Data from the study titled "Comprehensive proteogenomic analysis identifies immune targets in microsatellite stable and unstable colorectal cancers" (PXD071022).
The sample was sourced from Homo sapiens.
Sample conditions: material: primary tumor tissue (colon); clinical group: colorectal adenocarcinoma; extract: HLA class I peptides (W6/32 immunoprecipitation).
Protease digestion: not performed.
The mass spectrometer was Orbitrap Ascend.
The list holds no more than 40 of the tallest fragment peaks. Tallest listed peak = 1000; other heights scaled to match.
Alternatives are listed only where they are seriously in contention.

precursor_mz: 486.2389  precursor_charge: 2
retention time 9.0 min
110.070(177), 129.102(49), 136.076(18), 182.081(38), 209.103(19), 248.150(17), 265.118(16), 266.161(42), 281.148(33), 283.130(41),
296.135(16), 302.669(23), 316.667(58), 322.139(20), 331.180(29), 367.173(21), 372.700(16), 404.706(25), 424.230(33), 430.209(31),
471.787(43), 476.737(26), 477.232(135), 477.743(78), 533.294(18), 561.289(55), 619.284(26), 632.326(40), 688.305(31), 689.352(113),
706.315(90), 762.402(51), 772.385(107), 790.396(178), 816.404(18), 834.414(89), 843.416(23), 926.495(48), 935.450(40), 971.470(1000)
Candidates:
* HKSAHAGTY [firm]
Modifications: none
Calculated monoisotopic mass: 970.4621 Da
Error: +1.2 ppm
Bond coverage: 8 of 8
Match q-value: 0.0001
Source protein: Translocon-associated protein subunit delta (SSR4, P51571)
Residues: 94-102
Protein's organism: Homo sapiens
Precursor neutral mass: 970.463 Da
Residues whose order the peaks leave open: none
Identified fragments: {"precursor": 971.470, "b8": 790.396, "immonium H": 110.070, "precursor-18(2+)": 477.232, "b7": 689.352, "b8-18": 772.385, "y7": 706.315, "y8": 834.414, "b6(2+)": 316.667, "b5": 561.289, "a8": 762.402, "b2": 266.161, "y2": 283.130, "b6": 632.326, "y1": 182.081, "b4": 424.230, "b5(2+)": 281.148, "y7-18": 688.305, "y6": 619.284, "SAHA internal": 367.173, "y3-18": 322.139, "AH internal": 209.103, "y8-18": 816.404, "immonium Y": 136.076, "a5": 533.294, "b2-18": 248.150, "SAH internal": 296.135, "y2-18": 265.118}